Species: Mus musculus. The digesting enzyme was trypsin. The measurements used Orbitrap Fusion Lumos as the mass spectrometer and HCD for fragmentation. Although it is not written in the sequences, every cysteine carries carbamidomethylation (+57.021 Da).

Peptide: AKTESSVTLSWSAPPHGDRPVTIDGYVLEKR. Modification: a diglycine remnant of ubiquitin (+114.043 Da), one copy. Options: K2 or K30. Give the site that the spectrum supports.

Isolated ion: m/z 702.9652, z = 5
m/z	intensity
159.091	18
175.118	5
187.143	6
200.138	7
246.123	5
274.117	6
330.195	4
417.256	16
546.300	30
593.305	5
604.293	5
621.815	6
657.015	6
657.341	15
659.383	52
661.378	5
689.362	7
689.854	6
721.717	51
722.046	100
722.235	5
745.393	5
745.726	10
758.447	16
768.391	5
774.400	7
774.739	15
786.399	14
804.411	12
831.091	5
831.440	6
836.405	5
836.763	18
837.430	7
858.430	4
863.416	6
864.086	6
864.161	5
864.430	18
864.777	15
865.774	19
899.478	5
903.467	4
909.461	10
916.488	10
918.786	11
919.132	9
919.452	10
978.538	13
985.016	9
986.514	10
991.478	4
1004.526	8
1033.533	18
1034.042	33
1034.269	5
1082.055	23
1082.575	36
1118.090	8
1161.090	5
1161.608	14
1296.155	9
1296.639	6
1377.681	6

Checked against y3 at 546.300, y4 at 659.383 and y18(3+) at 721.717: K30 fits, no fit for K2. The peptide is AKTESSVTLSWSAPPHGDRPVTIDGYVLEK(gg)R; the site is K30.

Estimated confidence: 0.99
Explained peaks:
175.118: y1
417.256: y2
546.300: y3
659.383: y4
330.195: y4(2+)
758.447: y5
978.538: y7
916.488: y15(2+)
985.016: y16(2+)
657.015: y16(3+)
1033.533: y17(2+)
689.362: y17(3+)
1082.055: y18(2+)
721.717: y18(3+)
745.393: y19(3+)
1161.090: y20(2+)
774.400: y20(3+)
200.138: b2
604.293: b6
804.411: b8
1004.526: b10
864.086: b25(3+)
786.399: b8-H2O
899.478: b9-H2O
986.514: b10-H2O
246.123: int(SW-CO)
274.117: int(SW)
159.091: immonium W
722.046: y18(3+) 13C
745.726: y19(3+) 13C
774.739: y20(3+) 13C
1034.042: y17(2+) 13C